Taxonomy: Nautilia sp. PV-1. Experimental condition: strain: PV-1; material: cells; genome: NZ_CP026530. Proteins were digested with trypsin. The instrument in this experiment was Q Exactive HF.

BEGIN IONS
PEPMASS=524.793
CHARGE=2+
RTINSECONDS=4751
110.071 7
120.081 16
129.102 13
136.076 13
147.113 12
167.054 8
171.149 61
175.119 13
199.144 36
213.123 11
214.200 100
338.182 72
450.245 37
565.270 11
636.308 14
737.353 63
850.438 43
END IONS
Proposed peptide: VVITADGAFR
Match confidence: 0.99
Alternative assignments: none
Modified residues: none
Chemical formula: C47H77N13O14
Theoretical neutral mass: 1047.5713 Da
Matched intensity: 56%
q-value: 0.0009
From protein: Acetyl-coenzyme A synthetase (acsA, B9L9V3)
Interpreted peaks: 120.08 F immonium, 171.15 a2, 175.12 y1, 199.14 b2, 450.25 y4, 565.27 y5, 636.31 y6, 737.35 y7, 850.44 y8